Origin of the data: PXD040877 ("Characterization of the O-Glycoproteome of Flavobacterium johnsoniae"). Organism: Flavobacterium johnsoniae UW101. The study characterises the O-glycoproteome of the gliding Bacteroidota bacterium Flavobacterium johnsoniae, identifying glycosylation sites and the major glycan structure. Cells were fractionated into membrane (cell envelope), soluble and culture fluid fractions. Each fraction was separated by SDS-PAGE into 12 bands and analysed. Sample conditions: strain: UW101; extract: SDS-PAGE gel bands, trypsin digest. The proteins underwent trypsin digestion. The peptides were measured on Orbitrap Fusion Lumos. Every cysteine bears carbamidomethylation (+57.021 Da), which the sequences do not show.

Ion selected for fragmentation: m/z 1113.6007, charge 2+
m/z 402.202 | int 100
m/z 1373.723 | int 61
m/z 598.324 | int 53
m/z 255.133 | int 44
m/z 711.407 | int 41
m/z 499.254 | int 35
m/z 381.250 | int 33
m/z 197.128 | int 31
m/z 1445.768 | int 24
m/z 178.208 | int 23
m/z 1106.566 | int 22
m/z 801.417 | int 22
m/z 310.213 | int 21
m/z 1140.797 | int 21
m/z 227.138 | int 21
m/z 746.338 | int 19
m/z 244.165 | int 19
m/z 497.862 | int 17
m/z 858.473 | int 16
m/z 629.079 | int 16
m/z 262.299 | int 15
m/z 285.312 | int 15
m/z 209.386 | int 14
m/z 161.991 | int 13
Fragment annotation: 197.128 internal PV | 227.138 a(2) | 244.165 y(2) | 255.133 b(2) | 310.213 internal PVL | 381.250 internal PVLA | 402.202 b(3) | 499.254 b(4) | 598.324 b(5) | 711.407 b(6) | 1106.566 y(10) | 1373.723 y(13)
Potential peptides: {"[Delta:H(2)C(2)]-LDFPVLAAPAVTFGDITEVPK": "possible"}
Measured neutral mass: 2225.187 Da